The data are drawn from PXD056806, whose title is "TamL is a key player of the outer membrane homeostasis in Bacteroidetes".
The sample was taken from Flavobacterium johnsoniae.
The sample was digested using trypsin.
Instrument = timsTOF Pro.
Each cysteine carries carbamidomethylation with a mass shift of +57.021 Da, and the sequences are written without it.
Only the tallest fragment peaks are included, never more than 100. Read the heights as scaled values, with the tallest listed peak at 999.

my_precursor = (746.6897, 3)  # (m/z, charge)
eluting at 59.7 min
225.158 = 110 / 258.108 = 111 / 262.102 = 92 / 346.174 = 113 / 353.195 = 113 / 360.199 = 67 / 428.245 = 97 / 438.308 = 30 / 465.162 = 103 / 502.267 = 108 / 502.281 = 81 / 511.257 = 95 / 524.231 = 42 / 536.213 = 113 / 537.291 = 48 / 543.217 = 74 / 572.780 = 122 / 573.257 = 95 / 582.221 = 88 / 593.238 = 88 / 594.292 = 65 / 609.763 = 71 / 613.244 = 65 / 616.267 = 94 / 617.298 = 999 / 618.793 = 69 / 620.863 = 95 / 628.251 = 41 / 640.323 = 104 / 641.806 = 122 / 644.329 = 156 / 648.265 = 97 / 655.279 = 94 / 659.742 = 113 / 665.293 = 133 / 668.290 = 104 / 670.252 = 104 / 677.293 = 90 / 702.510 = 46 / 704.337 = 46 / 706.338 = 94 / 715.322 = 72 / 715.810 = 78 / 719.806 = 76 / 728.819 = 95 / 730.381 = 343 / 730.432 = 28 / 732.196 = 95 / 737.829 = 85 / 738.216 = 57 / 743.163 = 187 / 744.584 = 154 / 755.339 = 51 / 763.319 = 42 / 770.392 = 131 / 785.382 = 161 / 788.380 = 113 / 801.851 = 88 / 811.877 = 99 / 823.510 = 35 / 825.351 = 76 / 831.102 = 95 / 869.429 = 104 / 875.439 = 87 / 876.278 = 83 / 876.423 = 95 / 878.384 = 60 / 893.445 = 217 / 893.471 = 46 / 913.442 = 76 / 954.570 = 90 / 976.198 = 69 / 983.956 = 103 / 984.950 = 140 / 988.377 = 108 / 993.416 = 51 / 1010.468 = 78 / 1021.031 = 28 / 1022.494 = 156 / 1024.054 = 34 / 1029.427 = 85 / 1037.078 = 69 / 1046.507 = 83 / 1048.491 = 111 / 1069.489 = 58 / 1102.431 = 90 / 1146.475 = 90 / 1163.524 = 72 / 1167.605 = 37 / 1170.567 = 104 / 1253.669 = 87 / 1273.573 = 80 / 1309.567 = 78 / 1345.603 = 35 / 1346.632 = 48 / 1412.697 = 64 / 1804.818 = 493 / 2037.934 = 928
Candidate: SIAYNDYKNFEYIDAAGQR (prob. 99%)
Modifications: none | Formula: C100H144N26O33 | Calculated monoisotopic mass: 2237.0389 Da | Intensity explained: 32% | Bond coverage: 10 of 18 | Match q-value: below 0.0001 | Measured neutral mass: 2237.047 Da | Residues the ladder does not order: S1-I2, Y4-Y7, K8-N9, G17-R19
Peak identities:
internal DAA 258.108
y3 360.199
y5 502.267
y6 617.298
y12++ 706.338
y7 730.381
y8-H2O 875.439
y8-NH3 876.423
y8 893.445
y16++ 983.956
y17-H2O++ 1010.468
y9 1022.494
b9 1069.489
b11 1345.603
y17 2037.934